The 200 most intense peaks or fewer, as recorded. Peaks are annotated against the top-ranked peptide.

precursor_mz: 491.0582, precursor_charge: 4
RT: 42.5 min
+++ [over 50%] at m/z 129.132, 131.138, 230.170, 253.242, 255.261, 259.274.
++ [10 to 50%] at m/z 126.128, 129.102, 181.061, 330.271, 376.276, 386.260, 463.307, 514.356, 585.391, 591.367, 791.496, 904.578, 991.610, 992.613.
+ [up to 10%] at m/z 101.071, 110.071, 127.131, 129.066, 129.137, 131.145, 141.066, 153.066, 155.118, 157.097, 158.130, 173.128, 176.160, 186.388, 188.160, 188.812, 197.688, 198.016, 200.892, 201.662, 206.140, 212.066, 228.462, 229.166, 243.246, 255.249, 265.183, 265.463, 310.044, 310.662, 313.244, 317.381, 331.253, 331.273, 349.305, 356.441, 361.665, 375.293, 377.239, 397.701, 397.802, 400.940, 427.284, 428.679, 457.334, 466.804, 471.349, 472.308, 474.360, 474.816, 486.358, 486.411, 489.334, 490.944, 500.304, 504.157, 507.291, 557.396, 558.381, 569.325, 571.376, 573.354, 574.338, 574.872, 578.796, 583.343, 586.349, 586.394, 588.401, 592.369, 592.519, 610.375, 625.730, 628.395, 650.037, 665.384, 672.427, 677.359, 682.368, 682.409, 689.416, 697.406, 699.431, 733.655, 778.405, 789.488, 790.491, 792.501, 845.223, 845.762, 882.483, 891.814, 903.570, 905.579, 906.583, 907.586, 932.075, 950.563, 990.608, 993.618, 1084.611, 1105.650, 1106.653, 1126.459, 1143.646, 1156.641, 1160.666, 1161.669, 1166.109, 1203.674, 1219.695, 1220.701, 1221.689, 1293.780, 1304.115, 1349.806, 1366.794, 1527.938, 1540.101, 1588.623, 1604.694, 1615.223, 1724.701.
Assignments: 376.276 y1 +K[TMT6plex], 463.307 y2 +S, 591.367 y3 +Q, 474.816 y4²⁺ +K[TMT6plex], 574.872 y6²⁺ +SL, 585.391 b4, 699.431 b5 +N, 500.304 b10³⁺, 573.354 y3-H2O, 574.338 y3-NH3, 682.409 b5-NH3, 101.071 a2, 557.396 a4, 230.170 whole tag, 126.128 tag reporter, 127.131 tag reporter, 129.132 tag reporter, 129.137 tag reporter, 131.138 tag reporter, 131.145 tag reporter, 586.394 b4 M+1, 592.369 y3 M+1
Possible peptides:
  AGVK[TMT6plex]NNSLK[TMT6plex]QSK[TMT6plex] (90%)
Calculated mass: 1960.2038 Da
Matched intensity: 38%
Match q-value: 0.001
Observed mass: 1960.204 Da
Residues whose order the peaks leave open: A1-K4, S7-L8

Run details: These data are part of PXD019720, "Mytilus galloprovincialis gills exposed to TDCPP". Organism: Mytilus galloprovincialis. The sample: run type: fraction series; material: gills; mixed conditions: control, solvent control (acetone) and TDCPP 10 µg/L at 7 and 28 days; extract: high pH reversed-phase peptide fraction; fraction: fraction 7. Proteins were proteolysed with trypsin. These spectra were measured on LTQ Orbitrap Elite.